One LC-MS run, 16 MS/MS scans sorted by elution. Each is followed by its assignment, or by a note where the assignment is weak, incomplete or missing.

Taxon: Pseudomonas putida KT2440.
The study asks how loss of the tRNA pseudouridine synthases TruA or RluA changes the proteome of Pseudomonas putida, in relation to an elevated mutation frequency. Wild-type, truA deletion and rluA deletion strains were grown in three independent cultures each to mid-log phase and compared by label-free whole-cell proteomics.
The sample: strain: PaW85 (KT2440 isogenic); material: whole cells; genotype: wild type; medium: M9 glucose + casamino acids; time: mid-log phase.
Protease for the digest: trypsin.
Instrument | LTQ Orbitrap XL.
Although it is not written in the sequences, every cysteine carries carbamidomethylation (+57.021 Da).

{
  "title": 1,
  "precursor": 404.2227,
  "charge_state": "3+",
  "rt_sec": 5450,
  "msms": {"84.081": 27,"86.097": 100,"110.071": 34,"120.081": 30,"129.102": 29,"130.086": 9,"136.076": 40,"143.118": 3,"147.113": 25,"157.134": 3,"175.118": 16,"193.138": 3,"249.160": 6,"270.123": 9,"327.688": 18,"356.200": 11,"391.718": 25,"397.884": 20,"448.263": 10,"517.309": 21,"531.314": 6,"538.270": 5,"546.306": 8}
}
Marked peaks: 86.097 L/I immonium; 110.071 H immonium; 391.718 y7²⁺; 517.309 y4; 397.884 parent-H2O³⁺; 327.688 y5²⁺; 175.118 y1; 356.200 y6²⁺; 448.263 y8²⁺
Proposed sequence: QWLAGHLQTR via the M+1 peak
P(correct): 99%
PTMs: none; Elemental formula: C54H84N18O14; Cleavages seen: 6 of 9; Protein match: Glutamate 5-kinase (proB, Q88Q07); Precursor neutral mass: 1209.646 Da (M+1 peak); Order not shown by the fragments: Q1-W2, L7-T9

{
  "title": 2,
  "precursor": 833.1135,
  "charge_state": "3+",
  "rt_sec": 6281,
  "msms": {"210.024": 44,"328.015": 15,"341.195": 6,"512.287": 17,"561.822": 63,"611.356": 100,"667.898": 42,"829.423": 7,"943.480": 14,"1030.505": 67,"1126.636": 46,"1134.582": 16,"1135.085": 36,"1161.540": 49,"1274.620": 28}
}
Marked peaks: 611.356 b12²⁺; 1030.505 y11; 561.822 b11²⁺; 1161.540 y12; 667.898 b13²⁺; 1135.085 y23²⁺+i; 1274.620 y13; 512.287 b10²⁺; 1134.582 y23²⁺; 943.480 y10; 829.423 y9; 341.195 y3
Proposed sequence: VKGQARPGTQVVIMSNGGFGGLHGK via the M+2 peak
P(correct): 90%
PTMs: none; Elemental formula: C108H179N35O31S; Cleavages seen: 9 of 24; Protein match: UDP-N-acetylmuramate--L-alanyl-gamma-D-glutamyl-meso-2,6-diaminoheptandioate ligase (mpl, Q88QE7); Precursor neutral mass: 2496.319 Da (M+2 peak); Order not shown by the fragments: V1-K2, G3-Q10, G17-L22, H23-K25

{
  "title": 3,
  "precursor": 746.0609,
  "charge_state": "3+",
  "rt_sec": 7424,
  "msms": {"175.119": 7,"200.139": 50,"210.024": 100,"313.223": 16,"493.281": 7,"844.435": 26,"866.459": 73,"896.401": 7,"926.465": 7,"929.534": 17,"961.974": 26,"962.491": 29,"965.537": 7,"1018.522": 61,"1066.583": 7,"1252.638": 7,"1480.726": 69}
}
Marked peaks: 866.459 y7; 1480.726 y13; 1018.522 y18²⁺; 200.139 b2; 961.974 y17²⁺; 313.223 b3; 926.465 y16²⁺; 1252.638 y11; 1066.583 y9; 965.537 y8
Proposed sequence: AKLANEKPMGETVSYNELLK via the M+1 peak
P(correct): 90%
PTMs: none; Elemental formula: C98H163N25O32S; Cleavages seen: 8 of 19; Protein match: Sugar ABC transporter, periplasmic sugar-binding protein (PP_2264, Q88KM6); Precursor neutral mass: 2235.161 Da (M+1 peak); Order not shown by the fragments: A1-K2, N5-K7, P8-M9, G10-E11, S14-K20

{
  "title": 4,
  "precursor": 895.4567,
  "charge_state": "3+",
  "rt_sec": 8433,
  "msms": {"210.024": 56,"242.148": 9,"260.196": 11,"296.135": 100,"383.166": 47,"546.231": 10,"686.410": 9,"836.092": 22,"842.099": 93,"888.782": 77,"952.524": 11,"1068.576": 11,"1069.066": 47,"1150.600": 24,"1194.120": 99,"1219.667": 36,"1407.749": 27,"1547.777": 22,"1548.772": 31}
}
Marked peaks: 296.135 b3; 888.782 parent-NH3³⁺; 383.166 b4; 1219.667 y12; 1407.749 y14; 260.196 y2; 952.524 y9; 1068.576 y21²⁺; 546.231 b5; 686.410 y7; 242.148 internal IQ
Proposed sequence: TGHSYSAESIQLSTGPIHEGANIALK via the M+3 peak
P(correct): 55%
Next best: TGHSYSAESIQ[Deamidated]LSTGPIHEGANIALK via the M+2 peak, 30%
Protein match: AsmA domain-containing protein (PP_0287, Q88R47); Precursor neutral mass: 2683.348 Da (M+3 peak)

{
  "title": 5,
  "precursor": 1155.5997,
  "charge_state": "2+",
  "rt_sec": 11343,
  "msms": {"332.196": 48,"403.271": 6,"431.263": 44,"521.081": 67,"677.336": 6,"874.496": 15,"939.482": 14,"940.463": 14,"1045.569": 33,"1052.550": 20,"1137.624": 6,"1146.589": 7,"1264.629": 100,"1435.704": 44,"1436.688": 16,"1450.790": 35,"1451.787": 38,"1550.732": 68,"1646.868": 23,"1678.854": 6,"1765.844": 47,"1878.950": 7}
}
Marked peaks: 1264.629 y11; 1550.732 y14; 332.196 b3; 1765.844 y16; 1435.704 y13; 431.263 b4; 1045.569 b10; 1052.550 y9; 874.496 b8; 939.482 y8; 1146.589 parent-NH3²⁺; 1878.950 y17; 677.336 y6; 1678.854 y15; 403.271 a4
Proposed sequence: LAFVLSKDGNPDIYVMNVASR via the M+1 peak
P(correct): 85%
PTMs: none; Elemental formula: C103H165N27O31S; Cleavages seen: 10 of 20; Protein match: Tol-Pal system protein TolB (tolB, P0A173); Precursor neutral mass: 2309.185 Da (M+1 peak); Order not shown by the fragments: L1-F3, G9-N10, P11-D12, Y14-V15, M16-R21

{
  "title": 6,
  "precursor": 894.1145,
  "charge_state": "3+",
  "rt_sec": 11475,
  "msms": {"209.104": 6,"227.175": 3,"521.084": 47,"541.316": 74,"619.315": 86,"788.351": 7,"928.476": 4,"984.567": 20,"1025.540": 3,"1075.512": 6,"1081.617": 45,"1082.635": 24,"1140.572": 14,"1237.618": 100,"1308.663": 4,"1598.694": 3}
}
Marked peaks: 1237.618 y11; 619.315 y11²⁺; 1140.572 y10; 1075.512 b10; 1308.663 y12; 1025.540 y9; 227.175 b2
Proposed sequence: ILSETSLDESPTVAPN[Deamidated]GTMLIYATR
P(correct): 90%
PTMs: deamidation on N16; Elemental formula: C116H190N28O42S; Cleavages seen: 6 of 24; Protein match: Tol-Pal system protein TolB (tolB, P0A173); Precursor neutral mass: 2679.322 Da; Order not shown by the fragments: S3-S10, P11-V13, G17-R25

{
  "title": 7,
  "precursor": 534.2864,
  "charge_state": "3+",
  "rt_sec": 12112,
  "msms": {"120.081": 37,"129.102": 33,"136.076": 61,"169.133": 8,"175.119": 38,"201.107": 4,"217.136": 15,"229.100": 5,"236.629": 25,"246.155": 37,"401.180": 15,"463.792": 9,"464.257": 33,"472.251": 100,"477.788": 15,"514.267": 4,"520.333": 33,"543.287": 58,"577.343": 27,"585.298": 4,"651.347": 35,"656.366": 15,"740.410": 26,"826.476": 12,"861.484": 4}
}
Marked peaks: 472.251 y4; 543.287 y5; 175.119 y1; 246.155 y2; 236.629 y4²⁺; 217.136 a2; 656.366 y6
Proposed sequence: LMSQILEEIAPEAR via the M+1 peak
P(correct): 45%
Next best: LMSQIIEEIAPEAR via the M+1 peak, 45%
Precursor neutral mass: 1599.837 Da (M+1 peak)

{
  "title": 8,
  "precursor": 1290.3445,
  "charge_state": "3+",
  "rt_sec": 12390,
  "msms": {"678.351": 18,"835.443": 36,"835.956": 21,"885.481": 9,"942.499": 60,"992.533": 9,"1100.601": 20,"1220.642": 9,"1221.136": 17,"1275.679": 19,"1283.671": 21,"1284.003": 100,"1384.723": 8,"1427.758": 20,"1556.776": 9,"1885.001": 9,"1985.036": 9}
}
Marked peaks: 1284.003 parent-H2O³⁺; 942.499 b18²⁺; 835.443 b16²⁺; 1427.758 y14; 1100.601 y10; 678.351 b6; 1221.136 b23²⁺; 1556.776 y15; 1985.036 y19; 1384.723 b27²⁺
Proposed sequence: RATSYVPGSIASITHKVDVN[Deamidated]TLEQGAASALQLNEIGR via the M+1 peak
P(correct): 55%
Next best: RATSYVPGSIASITHKVDVNTLEQGAASALQLNEIGR via the M+2 peak, 5%
Precursor neutral mass: 3868.012 Da (M+1 peak)

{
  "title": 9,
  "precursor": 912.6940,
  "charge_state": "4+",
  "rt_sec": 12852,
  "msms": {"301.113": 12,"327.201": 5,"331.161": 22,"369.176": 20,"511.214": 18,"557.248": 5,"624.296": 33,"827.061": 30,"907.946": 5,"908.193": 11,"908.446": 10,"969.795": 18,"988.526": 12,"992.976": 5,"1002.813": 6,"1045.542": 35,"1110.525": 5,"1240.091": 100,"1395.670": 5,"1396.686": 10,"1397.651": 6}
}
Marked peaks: 1240.091 y22²⁺; 1045.542 y10; 624.296 b6-NH3; 827.061 y22³⁺; 511.214 b5-NH3; 988.526 y9; 301.113 b3; 908.193 parent-NH3⁴⁺+i; 908.446 parent-NH3⁴⁺+2i; 327.201 internal NIV; 907.946 parent-NH3⁴⁺; 992.976 y18²⁺
Proposed sequence: QGDINIVLNAEPYSFGHNFFEAHGPSLCATALR via the M+2 peak
P(correct): 50%
Precursor neutral mass: 3646.747 Da (M+2 peak)

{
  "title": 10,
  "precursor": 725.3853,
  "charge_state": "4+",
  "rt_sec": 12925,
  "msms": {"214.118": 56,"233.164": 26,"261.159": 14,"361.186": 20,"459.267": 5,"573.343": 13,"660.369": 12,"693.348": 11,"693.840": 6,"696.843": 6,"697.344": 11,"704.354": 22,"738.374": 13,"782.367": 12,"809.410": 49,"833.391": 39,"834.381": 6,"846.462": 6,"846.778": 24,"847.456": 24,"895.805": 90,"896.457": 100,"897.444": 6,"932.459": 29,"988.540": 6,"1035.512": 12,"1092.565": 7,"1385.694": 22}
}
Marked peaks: 895.805 y24³⁺; 214.118 b2; 833.391 y7; 932.459 y8; 233.164 internal FL-CO; 846.778 y23³⁺; 704.354 y6; 1385.694 y12; 361.186 b3; 261.159 internal FL; 693.348 y12²⁺; 1092.565 y20²⁺; 459.267 y4
Proposed sequence: NVFLQLN[Deamidated]ADKIAGKPENIVENMINGR
P(correct): 40%
Next best: NVFLQLNADKIAGKPENIVENMINGR via the M+1 peak, 30%; NVFLQLNADKIAGKPEN[Deamidated]IVENMINGR, 10%; NVFLQ[Deamidated]LNADKIAGKPENIVENMINGR, 5%
Protein match: Elongation factor Ts (tsf, Q88MH9); Precursor neutral mass: 2897.512 Da

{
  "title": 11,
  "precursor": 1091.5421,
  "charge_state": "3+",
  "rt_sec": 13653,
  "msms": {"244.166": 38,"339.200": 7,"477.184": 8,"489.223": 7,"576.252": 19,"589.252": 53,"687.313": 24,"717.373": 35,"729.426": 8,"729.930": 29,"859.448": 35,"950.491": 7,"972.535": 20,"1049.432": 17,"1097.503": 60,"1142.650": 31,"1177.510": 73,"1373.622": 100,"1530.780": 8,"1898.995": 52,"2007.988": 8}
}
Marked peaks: 1373.622 b12; 1177.510 b10; 589.252 b10²⁺; 1898.995 y19; 244.166 y2; 717.373 y7; 859.448 y9; 1142.650 y12; 687.313 b12²⁺; 972.535 y10; 576.252 b5; 1049.432 b9; 1530.780 y15; 489.223 b4
Proposed sequence: HDHVSPNFDQPVPSLADCLGLLAAESASVPK via the M+1 peak
P(correct): 90%
PTMs: only the fixed ones; Elemental formula: C143H223N39O47S; Cleavages seen: 11 of 30; Protein match: Peptidase, TldD/PmbA family (PP_4949, Q88D78); Precursor neutral mass: 3271.604 Da (M+1 peak); Order not shown by the fragments: H1-V4, P6-D9, P11-V12, P13-A16, D17-L19, G20-L21, E25-V29, P30-K31

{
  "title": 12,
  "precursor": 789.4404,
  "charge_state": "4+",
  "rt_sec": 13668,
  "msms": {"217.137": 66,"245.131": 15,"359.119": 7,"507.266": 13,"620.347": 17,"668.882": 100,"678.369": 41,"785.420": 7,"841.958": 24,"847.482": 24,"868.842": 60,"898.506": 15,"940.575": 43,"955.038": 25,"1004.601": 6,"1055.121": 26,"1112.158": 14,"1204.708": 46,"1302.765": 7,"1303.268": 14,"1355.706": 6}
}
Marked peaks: 217.137 a2; 868.842 y23³⁺; 1204.708 y21²⁺; 940.575 y16²⁺; 1055.121 y18²⁺; 245.131 b2; 1303.268 y23²⁺+i; 1302.765 y23²⁺; 1004.601 y17²⁺
Proposed sequence: MLSSMPVGEITQPIRIPNGFIILKLEEK via the M+1 peak
P(correct): 60%
Precursor neutral mass: 3153.732 Da (M+1 peak)

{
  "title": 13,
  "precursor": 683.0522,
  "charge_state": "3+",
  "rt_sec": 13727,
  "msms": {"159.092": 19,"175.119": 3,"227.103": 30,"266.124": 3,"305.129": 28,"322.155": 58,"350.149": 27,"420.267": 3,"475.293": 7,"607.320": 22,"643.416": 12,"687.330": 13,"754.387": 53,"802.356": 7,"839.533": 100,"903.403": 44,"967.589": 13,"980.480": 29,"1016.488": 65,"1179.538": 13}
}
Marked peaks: 839.533 y7; 754.387 b6; 227.103 internal PE; 980.480 b8; 607.320 b5; 967.589 y8; 643.416 y5; 475.293 y8-H2O²⁺; 175.119 y1; 266.124 b2; 420.267 y7²⁺
Proposed sequence: HQVEIFPEVQPVLEILR via the M+1 peak
P(correct): 98%
PTMs: none; Elemental formula: C95H152N24O26; Cleavages seen: 8 of 16; Protein match: (S)-2-haloacid dehalogenase (had, Q88CF0); Precursor neutral mass: 2046.135 Da (M+1 peak); Order not shown by the fragments: H1-Q2, V3-I5, P7-E8, P11-V12, L13-L16

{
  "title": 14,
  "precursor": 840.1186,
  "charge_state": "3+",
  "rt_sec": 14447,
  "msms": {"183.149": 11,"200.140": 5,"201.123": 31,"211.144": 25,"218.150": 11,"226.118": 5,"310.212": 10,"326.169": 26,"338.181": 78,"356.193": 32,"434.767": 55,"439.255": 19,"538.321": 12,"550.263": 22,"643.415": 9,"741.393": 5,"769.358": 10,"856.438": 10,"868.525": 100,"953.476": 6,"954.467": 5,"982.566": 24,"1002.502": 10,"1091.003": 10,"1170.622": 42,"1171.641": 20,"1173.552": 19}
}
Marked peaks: 868.525 y8; 434.767 y8²⁺; 201.123 a2; 326.169 b3; 211.144 internal LP; 982.566 y9; 439.255 b4; 538.321 b5; 183.149 internal LP-CO; 218.150 y2; 310.212 internal PLV; 643.415 y6; 200.140 y2-H2O; 226.118 internal PQ
Proposed sequence: DLPLVSACIFGGVGM[Oxidation]NPQIQAIAK via the M+3 peak
P(correct): 90%
PTMs: oxidation on M15; Elemental formula: C111H183N29O33S2; Cleavages seen: 7 of 23; Protein match: ATP-dependent RNA helicase RhlE (rhlE, Q88D48); Precursor neutral mass: 2517.334 Da (M+3 peak); Order not shown by the fragments: D1-P3, S6-M15, P17-Q18, I19-I22, A23-K24

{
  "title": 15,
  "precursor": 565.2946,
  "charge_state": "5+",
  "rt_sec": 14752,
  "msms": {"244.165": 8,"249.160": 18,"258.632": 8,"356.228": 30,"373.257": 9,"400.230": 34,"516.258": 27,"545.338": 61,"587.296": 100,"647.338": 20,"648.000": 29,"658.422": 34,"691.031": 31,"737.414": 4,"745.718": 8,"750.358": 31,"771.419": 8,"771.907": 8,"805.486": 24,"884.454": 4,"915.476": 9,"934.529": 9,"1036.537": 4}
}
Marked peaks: 587.296 b6; 545.338 y4; 658.422 y5; 750.358 b7; 691.031 y16³⁺; 356.228 b4; 516.258 b5; 805.486 y6; 934.529 y7; 258.632 b5²⁺; 771.419 y12²⁺
Proposed sequence: KGAVCAYLETWHLDIEEFIELRK via the M+2 peak
P(correct): 45%
Next best: KGAVCAYLETWHLDIEEFLELRK via the M+2 peak, 45%
Precursor neutral mass: 2821.437 Da (M+2 peak)

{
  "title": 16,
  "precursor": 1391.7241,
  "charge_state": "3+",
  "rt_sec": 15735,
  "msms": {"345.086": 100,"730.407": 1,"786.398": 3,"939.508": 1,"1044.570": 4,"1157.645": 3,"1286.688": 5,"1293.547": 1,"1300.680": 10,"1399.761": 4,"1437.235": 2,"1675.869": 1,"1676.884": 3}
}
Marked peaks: 1300.680 b12; 1286.688 y11; 1399.761 y12; 1044.570 y9; 1157.645 y10; 1676.884 y14+i; 730.407 y6; 1675.869 y14
Proposed sequence: DVFKPGTEDVIVPAGTLVDEQWVEFIELNSIDEVIVR via the M+2 peak
P(correct): 55%
Precursor neutral mass: 4172.150 Da (M+2 peak)